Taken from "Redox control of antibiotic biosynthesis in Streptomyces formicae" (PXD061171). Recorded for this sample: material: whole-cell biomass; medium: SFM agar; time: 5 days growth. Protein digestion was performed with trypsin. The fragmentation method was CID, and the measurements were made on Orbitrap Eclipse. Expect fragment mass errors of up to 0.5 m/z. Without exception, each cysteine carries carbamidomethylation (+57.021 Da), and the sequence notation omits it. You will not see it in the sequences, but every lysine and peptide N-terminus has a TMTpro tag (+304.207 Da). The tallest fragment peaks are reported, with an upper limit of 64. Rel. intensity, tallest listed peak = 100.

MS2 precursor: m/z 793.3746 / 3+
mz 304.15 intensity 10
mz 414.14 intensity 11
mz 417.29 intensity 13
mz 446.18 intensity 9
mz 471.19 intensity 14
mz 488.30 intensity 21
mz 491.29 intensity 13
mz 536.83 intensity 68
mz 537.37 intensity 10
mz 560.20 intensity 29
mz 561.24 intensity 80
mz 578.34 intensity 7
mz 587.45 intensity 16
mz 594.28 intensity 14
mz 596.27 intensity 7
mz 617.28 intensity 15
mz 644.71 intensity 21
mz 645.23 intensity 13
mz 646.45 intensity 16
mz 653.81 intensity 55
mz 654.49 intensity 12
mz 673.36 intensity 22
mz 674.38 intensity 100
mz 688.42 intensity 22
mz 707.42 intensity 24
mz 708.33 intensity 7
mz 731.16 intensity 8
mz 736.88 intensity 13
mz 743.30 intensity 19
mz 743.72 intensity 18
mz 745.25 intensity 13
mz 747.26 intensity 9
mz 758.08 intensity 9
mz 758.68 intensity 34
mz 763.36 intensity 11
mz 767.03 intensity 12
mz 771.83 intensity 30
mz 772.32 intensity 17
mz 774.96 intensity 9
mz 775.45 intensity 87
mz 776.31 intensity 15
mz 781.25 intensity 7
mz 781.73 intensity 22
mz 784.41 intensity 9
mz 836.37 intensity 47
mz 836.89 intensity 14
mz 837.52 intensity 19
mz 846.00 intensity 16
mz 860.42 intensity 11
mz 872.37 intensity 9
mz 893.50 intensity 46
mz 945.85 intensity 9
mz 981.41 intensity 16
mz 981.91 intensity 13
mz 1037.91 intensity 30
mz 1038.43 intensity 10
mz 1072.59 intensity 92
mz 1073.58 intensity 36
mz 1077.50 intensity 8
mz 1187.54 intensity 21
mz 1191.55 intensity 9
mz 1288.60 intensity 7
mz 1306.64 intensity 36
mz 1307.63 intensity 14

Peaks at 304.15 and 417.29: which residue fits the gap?
Subtraction gives 113.14, which matches the residue mass of leucine or isoleucine (L/I) (113.08).

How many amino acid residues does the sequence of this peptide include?
19 residues in total.

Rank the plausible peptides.
WSEEGPSNDPDATAEAIER
Estimated confidence: 99%

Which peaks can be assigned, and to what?
y_10 1072.59, y_10(2+) 536.83, b_9(2+) 653.81, b_4 or y_16(2+) 836.37, b_5 893.50, y_10+i 1073.58, b_9 1306.64, b_17(2+) 1037.91, y_15(2+) 771.83, b_3 707.42, y_6 688.42, y_11 1187.54, y_4 488.30, y_14(2+) 743.30, b_13(2+) 846.00, b_16(2+) 981.41, y_5 617.28, b_9+i 1307.63, y_11(2+) 594.28, b_1 491.29, y_3 417.29, y_8 860.42, y_2 304.15, b_15(2+) 945.85, b_8 1191.55, b_7 1077.50, b_2 578.34, b_3+i 708.33, b_8(2+) 596.27, b_9-H2O 1288.60

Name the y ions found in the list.
y2, y3, y4, y5, y6, y8, y10, y11, y14 and y15.

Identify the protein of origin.
GCN5-related N-acetyltransferase (KY5_0975, A0A291Q398), residues 34 to 52.

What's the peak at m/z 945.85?
Ion: b_15(2+). m/z: 945.85. Corresponds to the first 15 residues (WSEEGPSNDPDATAE), charge 2+.

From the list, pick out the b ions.
b1, b2, b3, b5, b7, b8, b9, b13, b15, b16 and b17.